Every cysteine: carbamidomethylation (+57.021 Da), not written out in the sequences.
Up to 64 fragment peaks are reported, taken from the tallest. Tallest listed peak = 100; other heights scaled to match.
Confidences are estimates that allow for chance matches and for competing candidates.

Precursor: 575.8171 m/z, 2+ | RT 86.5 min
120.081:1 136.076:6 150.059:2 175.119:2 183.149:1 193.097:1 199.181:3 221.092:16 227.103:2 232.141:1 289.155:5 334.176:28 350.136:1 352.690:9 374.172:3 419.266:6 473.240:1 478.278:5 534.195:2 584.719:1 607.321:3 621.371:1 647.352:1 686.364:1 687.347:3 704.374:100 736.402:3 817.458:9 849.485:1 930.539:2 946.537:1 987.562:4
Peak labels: {"Imm-F": 120.081, "Imm-Y": 136.076, "y1": 175.119, "a2": 193.097, "b2": 221.092, "internal PE": 227.103, "y2": 232.141, "b3": 334.176, "y6++": 352.690, "internal PEF": 374.172, "internal PEFV": 473.240, "y4": 478.278, "y5": 607.321, "y6-H2O": 686.364, "y6-NH3": 687.347, "y6": 704.374, "y7": 817.458, "y8": 930.539, "y9": 987.562}
Best hit: YGLIPEFVGR
Reliability: 0.99
Other candidates: nothing close
Modifications: none
Elemental formula: C55H83N13O14
Calculated monoisotopic mass: 1149.6182 Da
Error: +1.2 ppm
Share of listed intensity explained: 87%
Bond coverage: 8 of 9
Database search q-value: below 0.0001
Precursor neutral mass: 1149.620 Da

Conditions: Organism of origin: Moorella thermoacetica ATCC 39073. Recorded for this sample: strain: ATCC 39073. The peptides come from proteins digested with trypsin. Fragmentation by HCD; spectra measured on Orbitrap Fusion Lumos.